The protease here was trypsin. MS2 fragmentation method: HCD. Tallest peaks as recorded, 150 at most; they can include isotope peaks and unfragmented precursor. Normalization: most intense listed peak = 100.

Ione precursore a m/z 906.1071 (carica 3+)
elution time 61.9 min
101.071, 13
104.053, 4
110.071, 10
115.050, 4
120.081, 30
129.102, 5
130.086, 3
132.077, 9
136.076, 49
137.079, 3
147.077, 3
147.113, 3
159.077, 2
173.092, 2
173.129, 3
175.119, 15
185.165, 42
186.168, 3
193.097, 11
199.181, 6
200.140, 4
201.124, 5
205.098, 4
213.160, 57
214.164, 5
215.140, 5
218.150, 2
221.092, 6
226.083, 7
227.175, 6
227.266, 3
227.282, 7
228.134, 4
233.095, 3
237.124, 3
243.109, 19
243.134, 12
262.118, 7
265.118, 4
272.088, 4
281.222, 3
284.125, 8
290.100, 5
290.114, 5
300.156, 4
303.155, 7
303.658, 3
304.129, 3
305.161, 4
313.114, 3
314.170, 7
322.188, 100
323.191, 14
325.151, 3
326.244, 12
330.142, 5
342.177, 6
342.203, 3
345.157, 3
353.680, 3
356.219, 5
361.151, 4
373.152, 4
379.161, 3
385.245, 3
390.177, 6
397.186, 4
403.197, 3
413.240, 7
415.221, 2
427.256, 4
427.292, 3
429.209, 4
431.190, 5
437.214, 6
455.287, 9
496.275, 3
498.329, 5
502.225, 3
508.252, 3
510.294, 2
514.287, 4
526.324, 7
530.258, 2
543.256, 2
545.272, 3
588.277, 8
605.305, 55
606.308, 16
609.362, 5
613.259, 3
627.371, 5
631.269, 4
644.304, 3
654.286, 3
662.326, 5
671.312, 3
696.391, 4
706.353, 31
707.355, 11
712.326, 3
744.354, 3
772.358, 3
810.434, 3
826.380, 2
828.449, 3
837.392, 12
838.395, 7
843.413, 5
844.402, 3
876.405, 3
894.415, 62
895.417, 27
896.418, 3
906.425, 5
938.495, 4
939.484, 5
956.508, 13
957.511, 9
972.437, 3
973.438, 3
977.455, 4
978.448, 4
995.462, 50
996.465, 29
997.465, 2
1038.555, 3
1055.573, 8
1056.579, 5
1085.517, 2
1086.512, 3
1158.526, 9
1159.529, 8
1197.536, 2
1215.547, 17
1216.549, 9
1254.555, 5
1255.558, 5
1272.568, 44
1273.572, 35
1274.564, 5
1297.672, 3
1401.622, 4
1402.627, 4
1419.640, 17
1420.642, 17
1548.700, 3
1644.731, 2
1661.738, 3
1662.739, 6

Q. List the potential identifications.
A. VLIEATSNQVNQFGGYTGMTPADFR
Conf.: high

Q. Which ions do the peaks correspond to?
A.
mz,ion
101.071,imm. Q
104.053,imm. M
115.050,internal GG
120.081,imm. F
136.076,imm. Y
137.079,imm. Y iso1
159.077,internal TG
173.092,internal AT
175.119,y1
185.165,a2
186.168,a2 iso1
193.097,internal GY-28
199.181,internal LI-28
200.140,internal QV-28
205.098,internal FG
213.160,b2
214.164,b2 iso1
215.140,internal IE-28
221.092,internal GY
227.175,internal LI
228.134,internal QV
233.095,internal MT
237.124,internal YT-28
243.109,internal NQ
243.134,internal IE
262.118,internal FGG
265.118,internal YT
284.125,internal PAD
303.155,y5^2+
303.658,y5^2+ iso1
305.161,y2-17
314.170,internal IEA
322.188,y2
323.191,y2 iso1
326.244,b3
330.142,internal SNQ
342.177,internal NQV
353.680,y6^2+
356.219,internal LIE
379.161,internal GGYT
390.177,internal NQF
415.221,internal IEAT
427.256,internal LIEA
427.292,a4
429.209,internal SNQV
431.190,internal TSNQ
437.214,y3
455.287,b4
498.329,a5
508.252,y4
526.324,b5
588.277,y5-17
605.305,y5
606.308,y5 iso1
609.362,b6-18
627.371,b6
696.391,b7-18
706.353,y6
707.355,y6 iso1
810.434,b8-18
828.449,b8
837.392,y7
838.395,y7 iso1
876.405,y8-18
894.415,y8
895.417,y8 iso1
896.418,y8 iso2
938.495,b9-18
939.484,b9-17
956.508,b9
957.511,b9 iso1
977.455,y9-18
995.462,y9
996.465,y9 iso1
997.465,y9 iso2
1038.555,b10-17
1055.573,b10
1056.579,b10 iso1
1158.526,y10
1159.529,y10 iso1
1197.536,y11-18
1215.547,y11
1216.549,y11 iso1
1254.555,y12-18
1255.558,y12-18 iso1
1272.568,y12
1273.572,y12 iso1
1297.672,b12
1401.622,y13-18
1402.627,y13-18 iso1
1419.640,y13
1420.642,y13 iso1
1661.738,y15
1662.739,y15 iso1